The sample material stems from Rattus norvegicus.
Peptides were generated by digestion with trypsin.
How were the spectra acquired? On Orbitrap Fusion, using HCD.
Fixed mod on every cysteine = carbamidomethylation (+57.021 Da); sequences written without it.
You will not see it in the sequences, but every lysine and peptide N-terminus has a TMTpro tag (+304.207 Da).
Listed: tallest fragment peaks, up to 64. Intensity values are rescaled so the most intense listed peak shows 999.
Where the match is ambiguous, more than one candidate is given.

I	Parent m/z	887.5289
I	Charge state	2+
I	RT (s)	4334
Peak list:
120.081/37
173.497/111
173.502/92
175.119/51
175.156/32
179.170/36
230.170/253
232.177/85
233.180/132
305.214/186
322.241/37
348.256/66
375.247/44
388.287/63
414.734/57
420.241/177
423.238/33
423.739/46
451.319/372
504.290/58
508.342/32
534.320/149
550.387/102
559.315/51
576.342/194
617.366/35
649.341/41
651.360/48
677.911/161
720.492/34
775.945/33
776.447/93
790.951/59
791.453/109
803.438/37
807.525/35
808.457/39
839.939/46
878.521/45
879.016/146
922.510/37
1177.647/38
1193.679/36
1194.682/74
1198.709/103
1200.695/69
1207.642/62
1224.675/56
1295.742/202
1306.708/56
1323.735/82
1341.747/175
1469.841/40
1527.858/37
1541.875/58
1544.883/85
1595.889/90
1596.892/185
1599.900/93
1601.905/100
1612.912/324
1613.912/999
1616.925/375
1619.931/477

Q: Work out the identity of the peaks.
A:
451.319  y1
550.387  y2
720.492  y4
807.525  y5
1198.709  y8
677.911  y9++
420.241  b1
576.342  b2
1224.675  b8
1323.735  b9
559.315  b2-NH3
803.438  b4-NH3
1207.642  b8-NH3
1306.708  b9-NH3
1295.742  a9
878.521  prec-H2O++
879.016  prec-NH3++
120.081  F immonium
305.214  whole tag

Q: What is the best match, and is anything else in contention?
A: DRPFFSGLVK 0.99

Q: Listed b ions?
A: b1, b2, b8 and b9.